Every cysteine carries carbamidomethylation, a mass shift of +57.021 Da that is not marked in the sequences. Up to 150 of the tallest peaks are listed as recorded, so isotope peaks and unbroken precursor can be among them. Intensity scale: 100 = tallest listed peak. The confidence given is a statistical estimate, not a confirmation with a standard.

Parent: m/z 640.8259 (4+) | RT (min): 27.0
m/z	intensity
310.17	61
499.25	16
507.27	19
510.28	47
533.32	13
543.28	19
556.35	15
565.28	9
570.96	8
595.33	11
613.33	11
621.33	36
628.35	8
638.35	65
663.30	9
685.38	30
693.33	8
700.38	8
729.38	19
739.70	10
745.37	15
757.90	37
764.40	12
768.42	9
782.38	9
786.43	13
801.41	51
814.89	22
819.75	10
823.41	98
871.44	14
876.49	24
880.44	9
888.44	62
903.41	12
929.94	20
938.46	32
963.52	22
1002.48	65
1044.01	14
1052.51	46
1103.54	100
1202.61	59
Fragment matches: 310.17 (y(2)), 510.28 (y(4)), 638.35 (y(5)), 801.41 (y(6)), 888.44 (y(7)), 1002.48 (y(8)), 1103.54 (y(9)), 1202.61 (y(10)), 823.41 (y(14)++), 938.46 (y(16)++), 1052.51 (y(18)++), 556.35 (b(5)), 685.38 (b(6)), 786.43 (b(7)), 729.38 (b(13)++), 880.44 (b(16)++), 621.33 (y(5)-NH3), 543.28 (y(9)-H2O++), 814.89 (y(14)-NH3++), 929.94 (y(16)-NH3++), 1044.01 (y(18)-NH3++), 768.42 (b(7)-H2O), 871.44 (b(16)-H2O++)
Peptide call: SQIKVETEGEEKVTNSYQSIYK
Probability correct: 0.99
Chemical formula: C111H178N28O41 | Monoisotopic mass: 2559.2704 Da | Precursor mass error: +1.6 ppm | Matched intensity: 77% | Bond coverage: 13 of 21 | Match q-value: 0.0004 | Measured neutral mass: 2559.274 Da | Stretches of unproven order: S1-K4, G9-K12, S19-I20, Y21-K22

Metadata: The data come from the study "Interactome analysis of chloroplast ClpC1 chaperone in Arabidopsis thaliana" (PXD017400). Biological source: Arabidopsis thaliana. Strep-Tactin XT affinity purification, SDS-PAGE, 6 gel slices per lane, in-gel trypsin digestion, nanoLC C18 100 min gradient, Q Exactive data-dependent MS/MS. Recorded for this sample: material: rosette leaf, StrepTactin affinity eluate. The peptides come from proteins digested with trypsin. Measurements were performed with Q Exactive as the instrument.